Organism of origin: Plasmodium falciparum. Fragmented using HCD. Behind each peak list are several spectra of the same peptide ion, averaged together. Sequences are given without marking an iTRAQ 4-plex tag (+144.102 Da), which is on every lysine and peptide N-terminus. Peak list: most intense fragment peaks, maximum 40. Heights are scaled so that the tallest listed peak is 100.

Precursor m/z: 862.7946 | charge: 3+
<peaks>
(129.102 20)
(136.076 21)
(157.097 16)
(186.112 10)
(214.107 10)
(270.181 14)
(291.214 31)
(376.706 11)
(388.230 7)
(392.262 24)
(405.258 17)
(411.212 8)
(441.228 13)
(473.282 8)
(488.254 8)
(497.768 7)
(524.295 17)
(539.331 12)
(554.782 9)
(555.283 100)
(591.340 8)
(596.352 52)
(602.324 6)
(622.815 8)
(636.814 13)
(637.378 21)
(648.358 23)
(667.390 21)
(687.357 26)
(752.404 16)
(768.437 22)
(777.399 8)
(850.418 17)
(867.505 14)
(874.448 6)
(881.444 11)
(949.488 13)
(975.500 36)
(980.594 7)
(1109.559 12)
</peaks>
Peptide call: EHLIDELDYILLPTEGWNK
Estimated probability: 99%
Elemental formula: C114[13C]6H184N26[15N]2O35
Calculated monoisotopic mass: 2585.3621 Da
Matched intensity: 55%
Bond coverage: 14 of 18
Order taken from the database: E1-H2, P13-T14
Marked peaks:
<peaks>
(129.102 20) "?"
(136.076 21) "Y immonium"
(157.097 16) "?"
(186.112 10) "?"
(214.107 10) "?"
(270.181 14) "?"
(291.214 31) "y1"
(376.706 11) "b5(2+)"
(388.230 7) "y2-NH3"
(392.262 24) "?"
(405.258 17) "y2"
(411.212 8) "b2"
(441.228 13) "b6(2+)"
(473.282 8) "?"
(488.254 8) "y7(2+)"
(497.768 7) "b7(2+)"
(524.295 17) "b3"
(539.331 12) "?"
(554.782 9) "?"
(555.283 100) "b8(2+)"
(591.340 8) "y3"
(596.352 52) "?"
(602.324 6) "?"
(622.815 8) "?"
(636.814 13) "b9(2+)"
(637.378 21) "b4"
(648.358 23) "y4"
(667.390 21) "?"
(687.357 26) "?"
(752.404 16) "b5"
(768.437 22) "?"
(777.399 8) "y5"
(850.418 17) "?"
(867.505 14) "?"
(874.448 6) "?"
(881.444 11) "b6"
(949.488 13) "?"
(975.500 36) "y7"
(980.594 7) "?"
(1109.559 12) "b8"
</peaks>